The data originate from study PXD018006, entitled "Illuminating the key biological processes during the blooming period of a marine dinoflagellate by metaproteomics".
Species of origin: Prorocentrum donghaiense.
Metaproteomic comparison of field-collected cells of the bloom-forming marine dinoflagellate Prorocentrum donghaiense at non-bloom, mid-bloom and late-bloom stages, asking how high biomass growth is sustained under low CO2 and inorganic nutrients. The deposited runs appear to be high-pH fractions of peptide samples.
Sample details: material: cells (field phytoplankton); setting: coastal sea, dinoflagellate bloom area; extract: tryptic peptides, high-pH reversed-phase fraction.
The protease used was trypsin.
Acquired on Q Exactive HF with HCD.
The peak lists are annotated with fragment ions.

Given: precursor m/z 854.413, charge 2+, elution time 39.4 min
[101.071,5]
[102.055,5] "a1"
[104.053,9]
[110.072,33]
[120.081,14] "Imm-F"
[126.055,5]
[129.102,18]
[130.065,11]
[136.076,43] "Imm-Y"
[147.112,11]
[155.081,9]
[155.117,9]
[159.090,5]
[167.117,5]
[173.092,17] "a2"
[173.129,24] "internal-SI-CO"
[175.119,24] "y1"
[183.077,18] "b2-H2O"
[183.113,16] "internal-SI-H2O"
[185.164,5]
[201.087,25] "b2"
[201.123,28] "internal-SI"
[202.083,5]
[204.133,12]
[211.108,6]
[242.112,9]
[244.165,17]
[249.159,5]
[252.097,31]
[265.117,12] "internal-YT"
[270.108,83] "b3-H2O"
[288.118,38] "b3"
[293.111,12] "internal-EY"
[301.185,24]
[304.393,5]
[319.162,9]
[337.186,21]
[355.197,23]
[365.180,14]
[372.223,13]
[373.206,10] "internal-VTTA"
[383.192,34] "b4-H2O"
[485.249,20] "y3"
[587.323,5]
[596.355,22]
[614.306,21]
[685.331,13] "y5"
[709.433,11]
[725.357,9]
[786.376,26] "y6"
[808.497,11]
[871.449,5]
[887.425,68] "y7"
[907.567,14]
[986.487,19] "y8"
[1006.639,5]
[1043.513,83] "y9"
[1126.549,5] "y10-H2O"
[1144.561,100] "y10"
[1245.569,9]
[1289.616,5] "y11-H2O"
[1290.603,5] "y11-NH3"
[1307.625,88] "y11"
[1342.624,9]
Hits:
1. EASIYTGVTTAEYFR, confident, 99%
Theoretical neutral mass: 1706.8152 Da
Protein match: ATPase F1/V1/A1 complex alpha/beta subunit nucleotide-binding domain-containing protein (PMIC02512_LOCUS1129, A0A7S2X3V9)
Location: 132-146
Precursor neutral mass: 1706.811 Da
Stretches of unproven order: E1-A2, A11-E12, Y13-F14